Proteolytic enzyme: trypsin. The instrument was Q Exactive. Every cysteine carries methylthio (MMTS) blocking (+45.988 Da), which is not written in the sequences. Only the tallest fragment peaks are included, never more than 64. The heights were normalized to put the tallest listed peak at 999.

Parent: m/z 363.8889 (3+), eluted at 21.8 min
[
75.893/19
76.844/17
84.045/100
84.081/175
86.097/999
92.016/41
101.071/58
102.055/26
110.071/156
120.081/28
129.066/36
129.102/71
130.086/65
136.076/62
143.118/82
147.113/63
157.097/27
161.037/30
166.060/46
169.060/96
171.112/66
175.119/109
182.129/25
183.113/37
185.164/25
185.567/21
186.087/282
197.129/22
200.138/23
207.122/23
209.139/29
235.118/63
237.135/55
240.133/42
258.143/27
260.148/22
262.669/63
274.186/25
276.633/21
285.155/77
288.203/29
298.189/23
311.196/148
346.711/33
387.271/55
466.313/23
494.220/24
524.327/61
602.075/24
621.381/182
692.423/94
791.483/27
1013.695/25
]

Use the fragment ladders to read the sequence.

The precursor ion (m/z 363.8889, charge 3+) has a neutral mass of 1088.645 Da.

From a start of water plus a proton (19.018), the y ions read from the C-terminal end:
y1 175.119: +156.101 = R
y2 274.186: +99.067 = V
y3 387.271: +113.085 = L/I
y4 524.327: +137.056 = H
y5 621.381: +97.054 = P
y6 692.423: +71.042 = A
y7 791.483: +99.060 = V
From the final y ion to the whole peptide (MH+): 298.17 = a stretch of undetermined residues

Result: [298.17]VAPHLVR, incomplete where a mass is shown. Any L could be I.

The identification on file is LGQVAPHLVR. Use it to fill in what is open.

LGQ weighs 298.164, for the gap of 298.17.
Total: 1088.645 Da calculated, 1088.645 Da from the precursor.

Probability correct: 99%
Ion assignments: 84.045 imm. Q-NH3 | 86.097 imm. L/I | 101.071 imm. Q | 110.071 imm. H | 143.118 a2 | 171.112 b2 | 175.119 y1 | 186.087 int GQ | 207.122 int PH-CO | 235.118 int PH | 262.669 y4++ | 274.186 y2 | 285.155 int GQV | 311.196 y5++ | 346.711 y6++ | 387.271 y3 | 524.327 y4 | 621.381 y5 | 692.423 y6 | 791.483 y7